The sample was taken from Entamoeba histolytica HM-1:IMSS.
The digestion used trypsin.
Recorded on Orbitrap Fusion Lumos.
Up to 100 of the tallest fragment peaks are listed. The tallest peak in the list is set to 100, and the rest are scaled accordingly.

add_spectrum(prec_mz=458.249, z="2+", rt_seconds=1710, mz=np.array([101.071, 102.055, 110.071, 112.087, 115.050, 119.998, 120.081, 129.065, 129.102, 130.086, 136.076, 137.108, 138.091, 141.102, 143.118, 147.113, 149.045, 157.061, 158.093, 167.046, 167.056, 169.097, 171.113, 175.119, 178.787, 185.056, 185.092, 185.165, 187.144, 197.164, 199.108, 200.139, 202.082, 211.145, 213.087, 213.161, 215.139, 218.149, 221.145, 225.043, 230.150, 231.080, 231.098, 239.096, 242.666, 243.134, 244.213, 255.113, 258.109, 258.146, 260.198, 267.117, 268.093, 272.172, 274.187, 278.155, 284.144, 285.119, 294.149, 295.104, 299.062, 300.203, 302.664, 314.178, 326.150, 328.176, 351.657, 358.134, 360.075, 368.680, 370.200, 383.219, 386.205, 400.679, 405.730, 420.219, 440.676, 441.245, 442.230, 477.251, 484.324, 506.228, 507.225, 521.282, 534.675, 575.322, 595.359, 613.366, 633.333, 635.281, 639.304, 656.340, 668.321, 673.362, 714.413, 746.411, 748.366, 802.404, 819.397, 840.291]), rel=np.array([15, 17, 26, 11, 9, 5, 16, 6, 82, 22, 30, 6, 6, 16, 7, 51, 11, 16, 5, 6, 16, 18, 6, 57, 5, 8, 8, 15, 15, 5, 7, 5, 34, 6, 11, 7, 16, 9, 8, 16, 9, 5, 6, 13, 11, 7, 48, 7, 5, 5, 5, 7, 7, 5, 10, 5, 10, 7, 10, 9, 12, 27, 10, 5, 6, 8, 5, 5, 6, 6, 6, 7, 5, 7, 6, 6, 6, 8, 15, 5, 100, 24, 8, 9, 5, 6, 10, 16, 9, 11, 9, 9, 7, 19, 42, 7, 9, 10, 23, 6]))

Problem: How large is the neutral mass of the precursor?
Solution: It comes to 914.483 Da, via (m/z − 1.00728) × 2.

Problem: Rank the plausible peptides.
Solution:
1. SNTEPIVR [high, 98%]

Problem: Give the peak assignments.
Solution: 102.055 [immonium E]; 112.087 [immonium R-NH3]; 158.093 [y1-NH3]; 175.119 [y1]; 185.056 [b2-NH3]; 202.082 [b2]; 242.666 [y4(2+)]; 274.187 [y2]; 285.119 [b3-H2O]; 405.730 [y7-H2O(2+)]; 484.324 [y4]; 595.359 [y5-H2O]; 613.366 [y5]; 714.413 [y6]

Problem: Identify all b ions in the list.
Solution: b2.

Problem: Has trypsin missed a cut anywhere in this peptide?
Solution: There are none.

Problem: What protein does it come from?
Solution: Phosphoglucomutase/phosphomannomutase family protein (EHI_084950, C4M1K5), residues 422 to 429.